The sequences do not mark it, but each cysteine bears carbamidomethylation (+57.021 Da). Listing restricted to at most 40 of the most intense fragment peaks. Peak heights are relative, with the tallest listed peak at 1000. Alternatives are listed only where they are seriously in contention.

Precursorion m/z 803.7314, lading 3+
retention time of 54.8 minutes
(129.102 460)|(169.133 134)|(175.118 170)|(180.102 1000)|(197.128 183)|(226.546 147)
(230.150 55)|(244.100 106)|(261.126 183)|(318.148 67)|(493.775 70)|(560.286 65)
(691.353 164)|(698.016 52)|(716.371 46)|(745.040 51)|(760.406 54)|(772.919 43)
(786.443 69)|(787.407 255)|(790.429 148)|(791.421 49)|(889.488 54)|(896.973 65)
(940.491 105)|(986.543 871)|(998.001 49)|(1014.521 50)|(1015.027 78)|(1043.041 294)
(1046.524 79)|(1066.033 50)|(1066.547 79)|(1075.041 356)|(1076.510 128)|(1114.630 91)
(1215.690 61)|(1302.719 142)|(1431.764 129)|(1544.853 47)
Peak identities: 175.118 -> y1 +R | 691.353 -> y6 | 790.429 -> y7 +V | 889.488 -> y8 +V | 986.543 -> y9 +P | 493.775 -> y9^2 | 1114.630 -> y10 +K | 1215.690 -> y11 +T | 1302.719 -> y12 +S | 1431.764 -> y13 +E | 716.371 -> y13^2 | 1544.853 -> y14 +I | 772.919 -> y14^2 | 896.973 -> y16^2 +TM[Oxidation] | 940.491 -> y17^2 +S | 998.001 -> y18^2 +D | 1046.524 -> y19^2 +P | 698.016 -> y19^3 | 1075.041 -> y20^2 +G | 261.126 -> b2 +LM[Oxidation] | 318.148 -> b3 +G | 1014.521 -> y19-CH4SO^2 | 1043.041 -> y20-CH4SO^2 | 1066.033 -> y20-H2O^2 | 197.128 -> b2-CH4SO | 230.150 -> internal TK | 1015.027 -> y19-CH4SO^2+i
Best match: LM[Oxidation]GPDSTM[Oxidation]IESTKPVVSVCAVR 99%
Mods: oxidation on M2 and oxidation on M8 | Mass error: -1.1 ppm | Share of listed intensity explained: 59% | Backbone bonds with an ion: 15 of 21 | Protein match: GTPase (Ferpe_0985, H9UC52) | Protein positions: 110-131 | Organism: Fervidobacterium pennivorans | Measured neutral mass: 2408.172 Da | Residues the ladder does not order: L1-M2, T7-M8, S17-V21

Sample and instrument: Sample: Fervidobacterium pennivorans DSM 9078. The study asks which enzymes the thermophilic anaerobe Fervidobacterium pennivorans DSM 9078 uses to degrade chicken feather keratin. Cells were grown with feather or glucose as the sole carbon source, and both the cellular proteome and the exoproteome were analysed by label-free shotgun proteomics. Recorded for this sample: strain: DSM 9078; genome: CP003260. enzyme=trypsin. Spectra were acquired on Orbitrap Exploris 480.